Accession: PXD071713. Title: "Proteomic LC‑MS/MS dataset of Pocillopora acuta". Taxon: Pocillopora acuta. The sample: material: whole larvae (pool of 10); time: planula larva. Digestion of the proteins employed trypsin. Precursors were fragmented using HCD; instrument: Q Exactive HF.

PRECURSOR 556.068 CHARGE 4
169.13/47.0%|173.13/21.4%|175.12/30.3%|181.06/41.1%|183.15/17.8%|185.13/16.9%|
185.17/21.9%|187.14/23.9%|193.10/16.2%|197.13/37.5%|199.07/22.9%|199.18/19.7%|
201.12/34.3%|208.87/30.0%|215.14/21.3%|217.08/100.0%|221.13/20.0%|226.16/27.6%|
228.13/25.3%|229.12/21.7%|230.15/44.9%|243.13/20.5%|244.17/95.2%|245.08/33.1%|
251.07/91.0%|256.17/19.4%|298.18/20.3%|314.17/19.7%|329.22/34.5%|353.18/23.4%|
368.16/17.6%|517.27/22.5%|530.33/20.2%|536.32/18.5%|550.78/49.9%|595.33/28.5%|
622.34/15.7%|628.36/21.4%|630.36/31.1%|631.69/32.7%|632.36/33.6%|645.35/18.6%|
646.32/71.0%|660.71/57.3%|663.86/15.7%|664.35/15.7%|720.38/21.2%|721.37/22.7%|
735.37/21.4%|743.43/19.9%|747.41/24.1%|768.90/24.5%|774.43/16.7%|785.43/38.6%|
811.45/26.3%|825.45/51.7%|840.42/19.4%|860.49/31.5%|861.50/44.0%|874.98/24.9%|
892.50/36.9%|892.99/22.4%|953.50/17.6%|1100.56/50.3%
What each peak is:
244.17	y(2)
632.36	y(11)++
774.43	y(13)++
631.69	y(16)+++
230.15	b(2)
329.22	b(3)
811.45	b(7)
622.34	b(16)+++
226.16	y(2)-H2O
Proposed peptides:
- TKVPTFHFQDSLPRLPIPK - strong, 90%
Elemental formula: C105H165N27O26 | Monoisotopic mass: 2220.2419 Da | Intensity explained: 16% | Bonds covered: 7 of 18 | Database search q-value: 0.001 | Precursor neutral mass: 2220.243 Da | Order not fixed by the main ion series: T1-K2, P4-F6, Q9-P16, P18-K19